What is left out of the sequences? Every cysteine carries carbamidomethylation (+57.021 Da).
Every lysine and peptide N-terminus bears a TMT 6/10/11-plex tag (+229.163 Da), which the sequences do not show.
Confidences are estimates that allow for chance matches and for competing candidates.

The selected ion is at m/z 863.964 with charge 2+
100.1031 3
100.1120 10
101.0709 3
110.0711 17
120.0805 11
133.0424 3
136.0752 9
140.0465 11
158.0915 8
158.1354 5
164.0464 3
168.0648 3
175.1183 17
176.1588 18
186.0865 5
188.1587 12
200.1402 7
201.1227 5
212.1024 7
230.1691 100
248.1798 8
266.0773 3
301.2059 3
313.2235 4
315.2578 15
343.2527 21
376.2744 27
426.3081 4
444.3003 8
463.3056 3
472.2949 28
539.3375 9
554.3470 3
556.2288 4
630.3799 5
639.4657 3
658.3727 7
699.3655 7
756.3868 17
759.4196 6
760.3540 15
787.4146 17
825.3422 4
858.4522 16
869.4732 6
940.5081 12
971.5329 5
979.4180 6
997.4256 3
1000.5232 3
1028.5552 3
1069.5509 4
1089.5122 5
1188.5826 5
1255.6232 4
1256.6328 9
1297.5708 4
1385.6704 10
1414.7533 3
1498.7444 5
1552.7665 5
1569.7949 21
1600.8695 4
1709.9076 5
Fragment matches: 376.2744 -> y1 +K; 539.3375 -> y2 +Y; 699.3655 -> y3 +C; 756.3868 -> y4 +G; 869.4732 -> y5 +L; 940.5081 -> y6 +A; 1069.5509 -> y7 +E; 1255.6232 -> y8 +W; 343.2527 -> b1 +L; 472.2949 -> b2 +E; 658.3727 -> b3 +W; 787.4146 -> b4 +E; 858.4522 -> b5 +A; 971.5329 -> b6 +L; 1028.5552 -> b7 +G; 1188.5826 -> b8 +C; 315.2578 -> a1; 444.3003 -> a2; 630.3799 -> a3; 759.4196 -> a4; 133.0424 -> imm C(cam); 136.0752 -> imm Y; 230.1691 -> intact tag
Best hit: LEWEALGCYK (high)
Chemical formula: C74[13C]8H125N15[15N]2O21S; Explained intensity: 54%; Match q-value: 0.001; Protein's organism: Nematostella vectensis; Cleavage: one end was not made by the enzyme; Residues whose order the peaks leave open: none

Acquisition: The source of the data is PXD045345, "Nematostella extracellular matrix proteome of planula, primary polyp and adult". Sample origin: Nematostella vectensis. Recorded for this sample: material: decellularized mesoglea (extracellular matrix). Cleaved with trypsin. For these measurements the instrument was Q Exactive.